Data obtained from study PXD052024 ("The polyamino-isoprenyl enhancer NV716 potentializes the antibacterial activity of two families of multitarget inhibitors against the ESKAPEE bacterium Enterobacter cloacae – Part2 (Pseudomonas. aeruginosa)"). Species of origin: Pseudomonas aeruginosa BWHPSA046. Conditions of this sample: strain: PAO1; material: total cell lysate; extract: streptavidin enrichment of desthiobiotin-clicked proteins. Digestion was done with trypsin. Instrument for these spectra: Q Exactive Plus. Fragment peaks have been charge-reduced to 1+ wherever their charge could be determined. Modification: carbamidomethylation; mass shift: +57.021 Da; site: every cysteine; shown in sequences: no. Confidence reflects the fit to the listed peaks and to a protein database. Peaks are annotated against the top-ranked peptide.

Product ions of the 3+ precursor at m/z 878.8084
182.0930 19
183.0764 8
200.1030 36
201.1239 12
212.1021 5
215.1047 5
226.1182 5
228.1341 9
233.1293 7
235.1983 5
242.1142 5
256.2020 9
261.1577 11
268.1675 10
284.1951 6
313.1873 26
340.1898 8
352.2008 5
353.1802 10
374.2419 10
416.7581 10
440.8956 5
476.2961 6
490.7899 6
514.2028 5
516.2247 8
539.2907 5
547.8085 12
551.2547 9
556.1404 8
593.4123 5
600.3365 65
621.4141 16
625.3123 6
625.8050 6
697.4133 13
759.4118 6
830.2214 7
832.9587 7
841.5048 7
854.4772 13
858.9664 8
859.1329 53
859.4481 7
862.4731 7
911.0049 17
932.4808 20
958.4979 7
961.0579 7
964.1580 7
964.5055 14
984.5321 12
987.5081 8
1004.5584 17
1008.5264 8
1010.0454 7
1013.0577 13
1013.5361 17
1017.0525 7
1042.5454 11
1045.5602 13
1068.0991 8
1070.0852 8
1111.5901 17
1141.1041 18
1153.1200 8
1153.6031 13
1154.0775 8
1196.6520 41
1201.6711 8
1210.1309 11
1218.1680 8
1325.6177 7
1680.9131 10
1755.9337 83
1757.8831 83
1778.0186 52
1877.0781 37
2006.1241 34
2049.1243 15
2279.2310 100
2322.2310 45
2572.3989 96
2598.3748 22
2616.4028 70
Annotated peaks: no assignments
Candidates, best first: not identified
Observed mass: 2633.403 Da